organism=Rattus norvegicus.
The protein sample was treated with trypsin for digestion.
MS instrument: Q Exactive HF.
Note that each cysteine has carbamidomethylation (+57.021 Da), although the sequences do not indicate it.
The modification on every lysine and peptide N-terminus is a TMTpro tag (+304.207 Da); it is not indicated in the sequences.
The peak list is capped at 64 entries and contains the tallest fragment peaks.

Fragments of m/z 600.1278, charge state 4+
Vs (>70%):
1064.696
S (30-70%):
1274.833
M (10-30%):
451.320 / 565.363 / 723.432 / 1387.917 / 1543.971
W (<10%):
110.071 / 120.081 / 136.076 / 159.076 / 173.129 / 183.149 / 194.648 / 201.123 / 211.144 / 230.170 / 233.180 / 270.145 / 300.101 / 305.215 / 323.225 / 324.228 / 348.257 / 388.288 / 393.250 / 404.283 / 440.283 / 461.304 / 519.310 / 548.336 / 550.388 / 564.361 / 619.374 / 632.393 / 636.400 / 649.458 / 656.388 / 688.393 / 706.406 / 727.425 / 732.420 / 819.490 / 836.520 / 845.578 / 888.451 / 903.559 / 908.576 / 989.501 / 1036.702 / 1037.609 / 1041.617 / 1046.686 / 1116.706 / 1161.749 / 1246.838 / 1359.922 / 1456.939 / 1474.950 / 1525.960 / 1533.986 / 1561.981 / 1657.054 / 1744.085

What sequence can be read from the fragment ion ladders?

The precursor appears at m/z 600.1278 with charge 4+; its neutral mass is 2396.482 Da.

Reading the y ions from the C-terminus, with water plus a proton (19.018) as the start:
y1 451.320: +432.302 = K(+304.21)
y2 565.363: +114.043 = N
y3 636.400: +71.037 = A
y4 723.432: +87.032 = S
y5 836.520: +113.088 = L/I
Subtract the last y ion from the whole peptide (MH+): 1560.97 = a gap, not read here

b series from the N-terminal end, starting value H+ (1.007):
b1 404.283: +403.276 = V with the terminal +304.21
b2 519.310: +115.027 = D
b3 632.393: +113.083 = L/I
b4 1064.696: +432.303 = K(+304.21)
b5 1161.749: +97.053 = P
b6 1274.833: +113.084 = L/I
b7 1387.917: +113.084 = L/I
b8 1474.950: +87.033 = S
b9 1561.981: +87.031 = S

Match: VDLKPLLSSLSANK, calculated mass 2396.482 Da. Telling L from I takes more than these masses.

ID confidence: firm
What each peak is:
internal SA	159.076
internal LS-CO	173.129
internal PL-CO	183.149
internal LS	201.123
internal PL	211.144
intact tag	305.215
internal PLL	324.228
b1	404.283
y1	451.320
b2	519.310
y2-NH3	548.336
y2	565.363
y3-NH3	619.374
b3	632.393
y3	636.400
y4-NH3	706.406
y4	723.432
y5-NH3	819.490
y5	836.520
a4	1036.702
b4-H2O	1046.686
b4	1064.696
b5	1161.749
a6	1246.838
b6	1274.833
a7	1359.922
b7	1387.917
b8-H2O	1456.939
b8	1474.950
a9	1533.986
b9-H2O	1543.971
b9	1561.981
b10-H2O	1657.054
b11-H2O	1744.085